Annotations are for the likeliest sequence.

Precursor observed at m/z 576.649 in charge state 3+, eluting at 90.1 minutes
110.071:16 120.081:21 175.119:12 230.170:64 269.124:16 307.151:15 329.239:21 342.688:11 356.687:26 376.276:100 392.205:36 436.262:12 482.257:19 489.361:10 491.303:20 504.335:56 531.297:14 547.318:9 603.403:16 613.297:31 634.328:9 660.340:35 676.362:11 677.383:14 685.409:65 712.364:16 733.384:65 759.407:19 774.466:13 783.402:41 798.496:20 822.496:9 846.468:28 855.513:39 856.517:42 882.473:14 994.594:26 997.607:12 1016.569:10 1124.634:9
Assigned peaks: 733.384 -> y7; 230.170 -> whole tag; 783.402 -> b5; 392.205 -> b5++; 613.297 -> b3; 846.468 -> y8; 356.687 -> b4++; 482.257 -> b2; 712.364 -> b4; 110.071 -> imm(H); 307.151 -> b3++; 882.473 -> b6; 175.119 -> y1; 676.362 -> y6; 1016.569 -> y10; 547.318 -> y5
First choice: (tmt)-HDMVAVLGETTGLR [very high, 99%]
Mods: a TMT 6/10/11-plex tag on the N-terminus | Calculated monoisotopic mass: 1726.9239 Da | Protein match: Ubiquinone biosynthesis protein COQ4 homolog, mitochondrial (COQ4, A0ABI7YN99) | Residues: 67-80 | Species: Felis catus | Neutral mass: 1726.925 Da | Residues whose order the peaks leave open: H1-D2, T10-L13

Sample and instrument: Sample origin: Felis catus. Sample details: material: kidney medulla. Protein cleavage by trypsin. The data come from Orbitrap Fusion Lumos.